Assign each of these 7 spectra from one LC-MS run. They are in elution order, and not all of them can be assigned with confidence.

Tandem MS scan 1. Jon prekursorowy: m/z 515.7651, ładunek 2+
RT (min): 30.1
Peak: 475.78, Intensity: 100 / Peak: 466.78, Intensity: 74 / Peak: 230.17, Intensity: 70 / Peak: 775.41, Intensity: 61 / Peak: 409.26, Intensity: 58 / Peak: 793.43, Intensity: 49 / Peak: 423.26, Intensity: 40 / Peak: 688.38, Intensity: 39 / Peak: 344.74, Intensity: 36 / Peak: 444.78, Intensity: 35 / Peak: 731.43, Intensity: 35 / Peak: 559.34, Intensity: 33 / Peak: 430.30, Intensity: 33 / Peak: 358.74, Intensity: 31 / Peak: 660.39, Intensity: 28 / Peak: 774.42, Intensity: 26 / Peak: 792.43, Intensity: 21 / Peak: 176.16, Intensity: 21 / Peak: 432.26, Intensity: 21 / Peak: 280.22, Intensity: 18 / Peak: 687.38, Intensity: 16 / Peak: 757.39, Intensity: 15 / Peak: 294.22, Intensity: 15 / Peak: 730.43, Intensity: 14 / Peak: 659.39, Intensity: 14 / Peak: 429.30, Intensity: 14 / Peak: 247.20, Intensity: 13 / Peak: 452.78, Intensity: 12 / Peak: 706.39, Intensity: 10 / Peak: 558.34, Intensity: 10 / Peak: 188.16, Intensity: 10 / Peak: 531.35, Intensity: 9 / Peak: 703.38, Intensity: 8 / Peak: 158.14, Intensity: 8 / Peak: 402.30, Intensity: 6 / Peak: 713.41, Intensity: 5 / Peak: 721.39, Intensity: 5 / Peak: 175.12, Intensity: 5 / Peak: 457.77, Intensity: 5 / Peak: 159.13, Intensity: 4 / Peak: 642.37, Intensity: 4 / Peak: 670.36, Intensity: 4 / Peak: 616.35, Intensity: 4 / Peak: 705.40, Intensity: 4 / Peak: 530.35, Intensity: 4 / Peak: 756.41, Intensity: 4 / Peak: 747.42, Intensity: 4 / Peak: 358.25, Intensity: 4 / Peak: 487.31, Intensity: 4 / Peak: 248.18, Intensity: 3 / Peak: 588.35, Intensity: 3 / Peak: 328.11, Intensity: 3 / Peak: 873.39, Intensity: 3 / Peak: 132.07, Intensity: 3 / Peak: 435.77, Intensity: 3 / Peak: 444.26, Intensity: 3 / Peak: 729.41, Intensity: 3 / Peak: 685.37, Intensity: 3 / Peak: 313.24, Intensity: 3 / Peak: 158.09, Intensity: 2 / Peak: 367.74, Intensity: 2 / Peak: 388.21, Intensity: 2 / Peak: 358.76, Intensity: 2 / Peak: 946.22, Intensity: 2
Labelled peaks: none made
Matches: none found

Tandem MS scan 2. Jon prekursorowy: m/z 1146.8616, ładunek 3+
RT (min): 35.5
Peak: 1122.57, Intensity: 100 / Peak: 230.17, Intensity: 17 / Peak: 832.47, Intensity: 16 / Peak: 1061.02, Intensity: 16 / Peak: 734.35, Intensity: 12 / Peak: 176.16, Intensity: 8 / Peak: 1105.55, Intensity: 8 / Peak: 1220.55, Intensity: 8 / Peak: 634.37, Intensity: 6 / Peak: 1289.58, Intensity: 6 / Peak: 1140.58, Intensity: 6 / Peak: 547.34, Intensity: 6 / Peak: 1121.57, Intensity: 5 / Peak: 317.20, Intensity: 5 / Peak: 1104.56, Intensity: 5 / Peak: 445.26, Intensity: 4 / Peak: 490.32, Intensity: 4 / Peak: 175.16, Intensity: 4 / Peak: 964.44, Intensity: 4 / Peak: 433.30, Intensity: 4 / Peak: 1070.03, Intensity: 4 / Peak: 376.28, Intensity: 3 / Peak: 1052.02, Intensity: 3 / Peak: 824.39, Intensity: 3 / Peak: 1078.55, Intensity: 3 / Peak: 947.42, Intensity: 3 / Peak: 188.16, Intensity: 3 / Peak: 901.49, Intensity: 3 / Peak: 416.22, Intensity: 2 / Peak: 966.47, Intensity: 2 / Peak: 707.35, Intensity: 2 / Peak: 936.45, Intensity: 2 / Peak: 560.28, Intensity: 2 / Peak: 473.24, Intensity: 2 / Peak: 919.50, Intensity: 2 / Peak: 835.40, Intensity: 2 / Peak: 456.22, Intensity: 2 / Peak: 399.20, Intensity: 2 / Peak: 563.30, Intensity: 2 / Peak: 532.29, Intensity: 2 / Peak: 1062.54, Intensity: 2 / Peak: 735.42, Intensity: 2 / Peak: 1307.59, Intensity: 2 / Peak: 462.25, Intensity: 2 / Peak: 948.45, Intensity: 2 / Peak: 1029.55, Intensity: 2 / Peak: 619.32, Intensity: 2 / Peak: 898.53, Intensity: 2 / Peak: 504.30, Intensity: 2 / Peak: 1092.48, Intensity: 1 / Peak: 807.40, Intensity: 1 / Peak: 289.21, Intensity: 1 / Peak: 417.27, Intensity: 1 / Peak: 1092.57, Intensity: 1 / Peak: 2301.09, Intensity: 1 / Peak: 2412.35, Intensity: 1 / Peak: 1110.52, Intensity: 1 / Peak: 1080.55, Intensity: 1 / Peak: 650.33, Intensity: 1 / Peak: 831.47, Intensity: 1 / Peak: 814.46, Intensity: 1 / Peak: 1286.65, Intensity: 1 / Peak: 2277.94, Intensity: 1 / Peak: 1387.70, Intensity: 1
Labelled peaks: none made
Matches: not identified

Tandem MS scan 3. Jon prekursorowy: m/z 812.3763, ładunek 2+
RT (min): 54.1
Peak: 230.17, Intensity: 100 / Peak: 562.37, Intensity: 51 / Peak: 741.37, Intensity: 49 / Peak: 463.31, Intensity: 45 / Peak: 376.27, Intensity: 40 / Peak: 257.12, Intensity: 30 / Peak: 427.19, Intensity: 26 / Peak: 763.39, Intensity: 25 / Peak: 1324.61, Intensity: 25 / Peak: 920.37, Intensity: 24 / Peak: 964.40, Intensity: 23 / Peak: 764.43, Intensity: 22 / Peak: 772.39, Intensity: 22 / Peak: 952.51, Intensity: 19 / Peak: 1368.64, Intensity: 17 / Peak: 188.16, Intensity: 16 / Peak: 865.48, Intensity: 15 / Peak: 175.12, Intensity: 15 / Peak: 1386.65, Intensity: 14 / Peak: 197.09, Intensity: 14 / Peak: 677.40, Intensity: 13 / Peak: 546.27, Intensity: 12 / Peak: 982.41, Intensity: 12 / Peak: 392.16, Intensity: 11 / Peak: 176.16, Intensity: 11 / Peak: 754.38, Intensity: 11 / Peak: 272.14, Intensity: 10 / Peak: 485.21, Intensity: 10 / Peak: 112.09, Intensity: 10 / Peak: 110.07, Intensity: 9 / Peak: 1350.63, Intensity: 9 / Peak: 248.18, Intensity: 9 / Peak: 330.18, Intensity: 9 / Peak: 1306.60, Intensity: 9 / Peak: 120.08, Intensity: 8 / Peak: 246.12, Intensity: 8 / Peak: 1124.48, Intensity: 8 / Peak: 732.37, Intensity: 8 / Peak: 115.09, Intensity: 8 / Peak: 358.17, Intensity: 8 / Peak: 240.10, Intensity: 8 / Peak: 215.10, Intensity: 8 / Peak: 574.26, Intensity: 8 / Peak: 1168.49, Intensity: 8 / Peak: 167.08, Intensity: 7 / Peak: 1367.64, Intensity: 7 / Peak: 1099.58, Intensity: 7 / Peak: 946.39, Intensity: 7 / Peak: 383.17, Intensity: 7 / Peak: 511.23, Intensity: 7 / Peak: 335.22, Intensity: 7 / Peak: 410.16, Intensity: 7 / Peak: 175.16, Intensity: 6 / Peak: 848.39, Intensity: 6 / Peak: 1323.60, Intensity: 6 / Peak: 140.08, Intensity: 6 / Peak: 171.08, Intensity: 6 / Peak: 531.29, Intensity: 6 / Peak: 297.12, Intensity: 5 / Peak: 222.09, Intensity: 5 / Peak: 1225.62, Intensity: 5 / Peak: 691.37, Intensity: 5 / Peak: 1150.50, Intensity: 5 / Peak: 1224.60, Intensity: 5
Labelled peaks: none made
Matches: unassigned

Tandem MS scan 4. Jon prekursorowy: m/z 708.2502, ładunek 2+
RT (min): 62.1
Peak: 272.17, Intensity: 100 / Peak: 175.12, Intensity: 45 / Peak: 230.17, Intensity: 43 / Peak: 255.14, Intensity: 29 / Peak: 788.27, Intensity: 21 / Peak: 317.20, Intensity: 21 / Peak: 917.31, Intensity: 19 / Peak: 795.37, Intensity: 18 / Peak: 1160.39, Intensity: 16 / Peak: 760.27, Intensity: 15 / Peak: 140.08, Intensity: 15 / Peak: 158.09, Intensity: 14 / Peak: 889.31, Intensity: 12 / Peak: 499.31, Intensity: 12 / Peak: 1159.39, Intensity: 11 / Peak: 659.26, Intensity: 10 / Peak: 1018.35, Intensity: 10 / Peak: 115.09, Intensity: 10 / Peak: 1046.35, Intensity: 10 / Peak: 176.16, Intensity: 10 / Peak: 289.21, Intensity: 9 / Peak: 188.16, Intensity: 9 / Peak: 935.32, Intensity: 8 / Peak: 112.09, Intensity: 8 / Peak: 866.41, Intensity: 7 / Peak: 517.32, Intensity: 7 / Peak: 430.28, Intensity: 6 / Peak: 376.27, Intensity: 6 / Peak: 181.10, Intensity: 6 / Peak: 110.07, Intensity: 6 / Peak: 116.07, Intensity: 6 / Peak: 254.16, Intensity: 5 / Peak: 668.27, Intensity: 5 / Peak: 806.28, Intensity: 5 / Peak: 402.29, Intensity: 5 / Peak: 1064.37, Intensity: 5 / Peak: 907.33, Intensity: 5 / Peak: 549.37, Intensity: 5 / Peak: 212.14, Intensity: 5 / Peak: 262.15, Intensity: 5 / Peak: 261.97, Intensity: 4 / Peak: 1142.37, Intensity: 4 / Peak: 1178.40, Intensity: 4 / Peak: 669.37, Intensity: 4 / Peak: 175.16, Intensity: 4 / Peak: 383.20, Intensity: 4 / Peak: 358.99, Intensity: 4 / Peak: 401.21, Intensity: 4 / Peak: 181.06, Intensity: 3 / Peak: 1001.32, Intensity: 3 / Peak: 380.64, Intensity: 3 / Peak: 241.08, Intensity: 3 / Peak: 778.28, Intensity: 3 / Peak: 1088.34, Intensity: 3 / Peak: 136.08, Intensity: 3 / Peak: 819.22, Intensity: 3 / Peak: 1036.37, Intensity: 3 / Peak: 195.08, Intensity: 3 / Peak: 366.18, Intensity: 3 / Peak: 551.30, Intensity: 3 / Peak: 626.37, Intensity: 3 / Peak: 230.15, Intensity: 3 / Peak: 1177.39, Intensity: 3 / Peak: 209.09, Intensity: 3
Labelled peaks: none made
Matches: unassigned

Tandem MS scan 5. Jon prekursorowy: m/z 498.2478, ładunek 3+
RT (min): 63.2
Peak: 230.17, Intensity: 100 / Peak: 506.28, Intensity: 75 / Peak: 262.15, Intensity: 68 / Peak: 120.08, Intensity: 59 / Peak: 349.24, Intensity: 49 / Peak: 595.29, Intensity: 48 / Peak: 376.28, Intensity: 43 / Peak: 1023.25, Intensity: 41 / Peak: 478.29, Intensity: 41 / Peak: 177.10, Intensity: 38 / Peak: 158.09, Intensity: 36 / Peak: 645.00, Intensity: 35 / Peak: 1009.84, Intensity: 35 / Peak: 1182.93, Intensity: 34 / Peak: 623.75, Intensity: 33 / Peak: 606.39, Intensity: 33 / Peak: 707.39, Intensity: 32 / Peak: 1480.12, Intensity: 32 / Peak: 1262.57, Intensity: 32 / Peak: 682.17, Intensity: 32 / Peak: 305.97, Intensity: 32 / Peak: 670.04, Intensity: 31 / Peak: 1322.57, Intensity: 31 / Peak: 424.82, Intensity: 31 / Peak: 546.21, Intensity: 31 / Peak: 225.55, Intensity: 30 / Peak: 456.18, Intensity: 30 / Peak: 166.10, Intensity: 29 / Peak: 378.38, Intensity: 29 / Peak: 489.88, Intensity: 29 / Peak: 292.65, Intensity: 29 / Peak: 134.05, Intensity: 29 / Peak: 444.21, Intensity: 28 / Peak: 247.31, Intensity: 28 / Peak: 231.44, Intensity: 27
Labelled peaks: none made
Matches: no confident match

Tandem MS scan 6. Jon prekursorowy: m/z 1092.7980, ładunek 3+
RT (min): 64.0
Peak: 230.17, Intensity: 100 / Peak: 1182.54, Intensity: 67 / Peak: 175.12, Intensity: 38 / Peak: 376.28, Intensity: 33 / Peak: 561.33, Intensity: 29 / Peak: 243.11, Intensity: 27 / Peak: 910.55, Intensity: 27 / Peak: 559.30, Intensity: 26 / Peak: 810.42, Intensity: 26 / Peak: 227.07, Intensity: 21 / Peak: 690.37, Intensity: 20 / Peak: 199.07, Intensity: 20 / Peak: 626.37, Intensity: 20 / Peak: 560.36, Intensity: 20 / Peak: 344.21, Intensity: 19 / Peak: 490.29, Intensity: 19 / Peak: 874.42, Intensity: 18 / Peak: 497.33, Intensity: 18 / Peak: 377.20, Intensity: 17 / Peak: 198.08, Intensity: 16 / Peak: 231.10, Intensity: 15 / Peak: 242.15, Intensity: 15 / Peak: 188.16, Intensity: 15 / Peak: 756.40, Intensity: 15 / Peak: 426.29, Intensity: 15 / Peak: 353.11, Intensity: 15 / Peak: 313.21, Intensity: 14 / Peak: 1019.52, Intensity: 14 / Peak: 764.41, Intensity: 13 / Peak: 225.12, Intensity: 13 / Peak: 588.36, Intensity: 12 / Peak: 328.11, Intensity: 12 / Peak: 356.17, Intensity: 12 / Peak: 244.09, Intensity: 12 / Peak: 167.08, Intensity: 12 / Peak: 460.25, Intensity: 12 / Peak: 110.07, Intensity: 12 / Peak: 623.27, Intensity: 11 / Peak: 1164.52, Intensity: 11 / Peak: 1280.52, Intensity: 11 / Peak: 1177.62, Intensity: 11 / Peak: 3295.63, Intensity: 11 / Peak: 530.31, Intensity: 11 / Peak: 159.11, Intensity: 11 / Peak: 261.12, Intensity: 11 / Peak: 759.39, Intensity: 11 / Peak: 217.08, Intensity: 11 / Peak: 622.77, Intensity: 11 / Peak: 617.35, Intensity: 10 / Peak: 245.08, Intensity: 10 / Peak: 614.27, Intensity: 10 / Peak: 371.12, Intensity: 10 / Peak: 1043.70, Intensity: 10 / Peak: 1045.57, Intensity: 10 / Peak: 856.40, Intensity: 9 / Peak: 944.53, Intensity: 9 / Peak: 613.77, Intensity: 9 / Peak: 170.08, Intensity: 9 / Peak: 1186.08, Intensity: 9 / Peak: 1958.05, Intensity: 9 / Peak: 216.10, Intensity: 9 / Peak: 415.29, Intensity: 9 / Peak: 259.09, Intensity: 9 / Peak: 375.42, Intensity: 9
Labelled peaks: none made
Matches: no peptide assigned

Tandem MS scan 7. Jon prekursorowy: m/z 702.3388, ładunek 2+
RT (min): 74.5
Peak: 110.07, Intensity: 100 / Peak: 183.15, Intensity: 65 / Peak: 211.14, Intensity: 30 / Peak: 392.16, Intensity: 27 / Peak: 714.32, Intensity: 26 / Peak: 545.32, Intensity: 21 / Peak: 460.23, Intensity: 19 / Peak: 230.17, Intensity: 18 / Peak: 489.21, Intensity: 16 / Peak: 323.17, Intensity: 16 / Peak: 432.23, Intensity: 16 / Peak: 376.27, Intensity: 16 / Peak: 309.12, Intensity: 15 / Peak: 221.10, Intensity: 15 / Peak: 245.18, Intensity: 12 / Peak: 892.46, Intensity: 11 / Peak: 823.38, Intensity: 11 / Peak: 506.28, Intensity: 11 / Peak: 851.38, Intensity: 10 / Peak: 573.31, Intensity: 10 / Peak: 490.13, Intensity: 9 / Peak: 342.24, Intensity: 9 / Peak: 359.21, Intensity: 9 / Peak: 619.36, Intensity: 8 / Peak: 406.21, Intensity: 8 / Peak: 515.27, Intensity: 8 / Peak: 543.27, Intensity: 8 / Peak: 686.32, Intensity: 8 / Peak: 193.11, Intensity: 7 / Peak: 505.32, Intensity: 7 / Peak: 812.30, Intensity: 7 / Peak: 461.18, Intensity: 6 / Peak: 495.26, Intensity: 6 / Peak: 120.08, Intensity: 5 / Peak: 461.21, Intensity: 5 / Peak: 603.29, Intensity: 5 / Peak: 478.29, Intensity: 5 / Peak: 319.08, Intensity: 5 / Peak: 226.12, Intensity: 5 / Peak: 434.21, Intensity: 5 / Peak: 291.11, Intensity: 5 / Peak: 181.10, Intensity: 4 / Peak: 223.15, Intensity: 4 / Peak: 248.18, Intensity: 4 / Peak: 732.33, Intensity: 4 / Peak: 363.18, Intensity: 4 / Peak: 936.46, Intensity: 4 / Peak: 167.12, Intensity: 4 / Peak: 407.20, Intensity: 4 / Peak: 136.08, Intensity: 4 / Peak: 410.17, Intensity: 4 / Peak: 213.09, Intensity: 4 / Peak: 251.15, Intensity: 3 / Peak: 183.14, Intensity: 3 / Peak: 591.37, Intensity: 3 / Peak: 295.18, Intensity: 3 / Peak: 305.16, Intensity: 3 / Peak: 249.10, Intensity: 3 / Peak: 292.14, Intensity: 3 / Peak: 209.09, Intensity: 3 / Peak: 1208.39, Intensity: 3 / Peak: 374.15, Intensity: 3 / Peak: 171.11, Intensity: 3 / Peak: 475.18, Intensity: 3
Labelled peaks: 376.27 is y(1) | 505.32 is y(2) | 686.32 is y(3) | 359.21 is b(1) | 230.17 is tag ion
Matches:
- [+229.1629]-EETET[+79.9663]EK[+229.1629]	30%
- [+229.1629]-EET[+79.9663]ETEK[+229.1629]	5%
Same sequence; the site is what is uncertain.

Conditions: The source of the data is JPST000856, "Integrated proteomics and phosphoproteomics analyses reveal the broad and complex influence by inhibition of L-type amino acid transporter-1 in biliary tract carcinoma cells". The biological source of the sample is Homo sapiens. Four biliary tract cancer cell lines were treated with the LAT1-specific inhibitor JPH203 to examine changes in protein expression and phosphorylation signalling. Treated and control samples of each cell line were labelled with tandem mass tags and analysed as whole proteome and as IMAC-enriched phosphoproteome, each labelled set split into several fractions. Sample conditions: strain: KKU-100; material: biliary tract cancer cells; extract: IMAC phosphopeptide enrichment. Peptides were produced with trypsin as the protease. The data come from Q Exactive.